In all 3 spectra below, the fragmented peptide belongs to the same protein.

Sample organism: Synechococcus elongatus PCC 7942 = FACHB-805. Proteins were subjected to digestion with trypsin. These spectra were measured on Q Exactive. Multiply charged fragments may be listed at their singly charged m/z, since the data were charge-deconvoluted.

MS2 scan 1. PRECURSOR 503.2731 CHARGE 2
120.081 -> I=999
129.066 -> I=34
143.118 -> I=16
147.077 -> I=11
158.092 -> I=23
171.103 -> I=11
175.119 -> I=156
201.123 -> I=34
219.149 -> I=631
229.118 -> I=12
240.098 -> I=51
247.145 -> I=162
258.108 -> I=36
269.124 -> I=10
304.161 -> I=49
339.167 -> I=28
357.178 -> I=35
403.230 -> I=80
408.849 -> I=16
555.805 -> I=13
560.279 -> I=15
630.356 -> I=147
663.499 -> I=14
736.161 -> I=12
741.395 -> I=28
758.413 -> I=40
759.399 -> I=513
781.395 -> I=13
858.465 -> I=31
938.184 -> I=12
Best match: FVEQVVQ[Deamidated]R (0.99)
Interpreted peaks:
- y(1), 175.119
- y(2), 304.161
- y(3), 403.230
- y(5), 630.356
- y(6), 759.399
- y(7), 858.465
- b(2), 247.145
- y(1)-NH3, 158.092
- y(6)-H2O, 741.395
- a(2), 219.149
- int. VE-CO, 201.123
- int. VE, 229.118
- int. EQ-H2O, 240.098
- int. EQ, 258.108
- int. VEQ-H2O, 339.167
- int. VEQ, 357.178
- imm. F, 120.081

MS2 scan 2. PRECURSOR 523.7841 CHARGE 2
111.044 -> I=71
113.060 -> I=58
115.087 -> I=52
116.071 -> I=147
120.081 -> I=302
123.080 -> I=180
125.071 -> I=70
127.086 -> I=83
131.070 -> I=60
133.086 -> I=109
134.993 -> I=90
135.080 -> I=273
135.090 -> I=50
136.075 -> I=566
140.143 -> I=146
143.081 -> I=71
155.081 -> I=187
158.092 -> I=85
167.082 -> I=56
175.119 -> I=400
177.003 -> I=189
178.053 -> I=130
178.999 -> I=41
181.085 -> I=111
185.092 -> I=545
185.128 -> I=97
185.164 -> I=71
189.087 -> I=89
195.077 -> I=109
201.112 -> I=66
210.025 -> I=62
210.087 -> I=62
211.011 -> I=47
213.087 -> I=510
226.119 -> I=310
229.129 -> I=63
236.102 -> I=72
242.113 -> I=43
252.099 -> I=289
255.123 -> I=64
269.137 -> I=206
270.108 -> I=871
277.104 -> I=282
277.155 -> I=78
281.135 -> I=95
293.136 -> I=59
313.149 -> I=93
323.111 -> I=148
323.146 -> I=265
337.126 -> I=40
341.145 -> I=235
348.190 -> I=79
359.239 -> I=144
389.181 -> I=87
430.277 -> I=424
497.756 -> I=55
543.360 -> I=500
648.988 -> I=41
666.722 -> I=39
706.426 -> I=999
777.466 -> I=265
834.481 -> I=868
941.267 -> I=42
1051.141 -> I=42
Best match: DPGAYLALAR (0.99)
Interpreted peaks:
- y(1), 175.119
- y(3), 359.239
- y(4), 430.277
- y(5), 543.360
- y(6), 706.426
- y(7), 777.466
- y(8), 834.481
- b(2), 213.087
- b(3), 270.108
- b(4), 341.145
- y(1)-NH3, 158.092
- y(2)-NH3, 229.129
- b(2)-H2O, 195.077
- b(3)-H2O, 252.099
- a(2), 185.092
- a(3), 242.113
- a(4), 313.149
- int. PG-CO, 127.086
- int. PG, 155.081
- int. LA, 185.128
- int. PGA, 226.119
- int. YL, 277.155
- int. AYL, 348.190
- int. PGAY, 389.181
- imm. Y, 136.075

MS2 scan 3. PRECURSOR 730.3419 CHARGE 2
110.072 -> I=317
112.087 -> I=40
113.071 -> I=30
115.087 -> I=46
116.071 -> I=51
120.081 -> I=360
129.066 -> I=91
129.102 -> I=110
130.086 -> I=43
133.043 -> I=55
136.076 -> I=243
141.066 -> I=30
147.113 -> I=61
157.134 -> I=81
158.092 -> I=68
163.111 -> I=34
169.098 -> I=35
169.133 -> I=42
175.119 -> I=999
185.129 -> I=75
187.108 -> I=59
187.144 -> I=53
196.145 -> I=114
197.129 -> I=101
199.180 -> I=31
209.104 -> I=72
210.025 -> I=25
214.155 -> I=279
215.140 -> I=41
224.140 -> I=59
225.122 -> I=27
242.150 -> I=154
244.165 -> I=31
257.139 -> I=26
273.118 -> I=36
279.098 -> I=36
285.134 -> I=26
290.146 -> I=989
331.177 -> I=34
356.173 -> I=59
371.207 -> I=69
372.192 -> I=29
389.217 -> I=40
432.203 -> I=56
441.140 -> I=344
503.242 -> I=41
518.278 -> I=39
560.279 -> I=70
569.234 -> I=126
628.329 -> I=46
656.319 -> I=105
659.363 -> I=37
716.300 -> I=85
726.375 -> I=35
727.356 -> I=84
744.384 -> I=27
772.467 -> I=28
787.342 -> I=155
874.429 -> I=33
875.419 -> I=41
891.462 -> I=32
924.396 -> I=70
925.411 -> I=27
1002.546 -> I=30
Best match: QIFFHAFKC[Trioxidation]DR (0.90)
Interpreted peaks:
- y(1), 175.119
- y(2), 290.146
- y(3), 441.140
- y(4), 569.234
- y(5), 716.300
- y(6), 787.342
- y(7), 924.396
- b(2), 242.150
- b(3), 389.217
- b(6), 744.384
- b(7), 891.462
- y(1)-NH3, 158.092
- y(2)-NH3, 273.118
- b(2)-H2O, 224.140
- b(2)-NH3, 225.122
- b(3)-H2O, 371.207
- b(3)-NH3, 372.192
- b(4)-H2O, 518.278
- b(5)-NH3, 656.319
- b(6)-H2O, 726.375
- b(6)-NH3, 727.356
- b(7)-NH3, 874.429
- a(2), 214.155
- int. HA, 209.104
- int. FH-CO, 257.139
- int. FH, 285.134
- int. FHA, 356.173
- int. FFH, 432.203
- int. FFHA, 503.242
- imm. H, 110.072
- imm. R-NH3, 112.087
- imm. F, 120.081

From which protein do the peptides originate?
Phycobilisome rod-core linker polypeptide (Synpcc7942_2030, Q31LK9).

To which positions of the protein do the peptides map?
QIFFHAFKCDR (52-62), FVEQVVQR (103-110), DPGAYLALAR (215-224).

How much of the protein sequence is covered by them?
Coverage: 29 of 250 residues, 12%.